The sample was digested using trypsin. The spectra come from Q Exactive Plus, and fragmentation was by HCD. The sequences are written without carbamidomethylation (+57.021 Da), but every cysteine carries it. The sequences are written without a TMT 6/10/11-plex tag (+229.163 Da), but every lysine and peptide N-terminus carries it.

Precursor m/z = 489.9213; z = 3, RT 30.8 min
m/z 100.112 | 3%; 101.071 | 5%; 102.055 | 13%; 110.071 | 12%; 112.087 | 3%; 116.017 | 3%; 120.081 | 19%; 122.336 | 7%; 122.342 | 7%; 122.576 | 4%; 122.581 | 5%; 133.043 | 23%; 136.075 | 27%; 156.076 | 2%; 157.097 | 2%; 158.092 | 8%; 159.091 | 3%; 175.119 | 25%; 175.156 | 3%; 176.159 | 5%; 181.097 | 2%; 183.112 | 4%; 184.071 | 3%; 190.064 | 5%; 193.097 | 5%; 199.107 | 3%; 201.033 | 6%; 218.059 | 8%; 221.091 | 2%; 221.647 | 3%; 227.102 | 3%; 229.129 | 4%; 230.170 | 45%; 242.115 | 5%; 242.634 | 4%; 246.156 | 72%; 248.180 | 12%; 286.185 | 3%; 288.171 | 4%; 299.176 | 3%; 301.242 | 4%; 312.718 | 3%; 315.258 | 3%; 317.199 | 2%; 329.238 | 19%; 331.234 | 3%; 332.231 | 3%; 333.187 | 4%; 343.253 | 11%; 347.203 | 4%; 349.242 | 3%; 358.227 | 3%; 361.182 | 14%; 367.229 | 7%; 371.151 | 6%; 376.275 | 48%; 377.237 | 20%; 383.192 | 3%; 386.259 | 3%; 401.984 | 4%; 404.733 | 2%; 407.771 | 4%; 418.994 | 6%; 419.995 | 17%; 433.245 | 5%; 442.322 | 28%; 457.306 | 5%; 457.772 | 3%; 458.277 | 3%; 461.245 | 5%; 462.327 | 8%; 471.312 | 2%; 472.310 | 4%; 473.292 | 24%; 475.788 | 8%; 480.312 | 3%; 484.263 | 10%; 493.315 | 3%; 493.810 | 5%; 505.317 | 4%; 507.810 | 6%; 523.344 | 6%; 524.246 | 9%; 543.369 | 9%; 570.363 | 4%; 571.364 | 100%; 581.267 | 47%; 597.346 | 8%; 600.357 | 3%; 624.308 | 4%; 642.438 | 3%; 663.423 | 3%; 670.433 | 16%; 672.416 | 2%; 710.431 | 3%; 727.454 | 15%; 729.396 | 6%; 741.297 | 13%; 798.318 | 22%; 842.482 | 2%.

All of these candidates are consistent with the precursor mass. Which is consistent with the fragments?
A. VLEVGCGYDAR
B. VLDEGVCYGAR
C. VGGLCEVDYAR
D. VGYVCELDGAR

Pick A, VLEVGCGYDAR. Tally of matched b and y ions: 14 for A, 5 for B, 5 for C and 4 for D.

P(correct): 99%
Assignments: 175.12 y1, 246.16 y2, 361.18 y3, 181.10 y3(2+), 524.25 y4, 581.27 y5, 741.30 y6, 371.15 y6(2+), 798.32 y7, 329.24 b1, 442.32 b2, 571.36 b3, 670.43 b4, 727.45 b5, 158.09 y1-17, 229.13 y2-17, 301.24 a1, 543.37 a3, 642.44 a4, 157.10 int(VG), 190.06 int(GC-28), 193.10 int(GY-28), 218.06 int(GC), 221.09 int(GY), 102.06 imm. E, 112.09 imm. R-17, 133.04 imm. C(cam), 136.08 imm. Y, 230.17 intact tag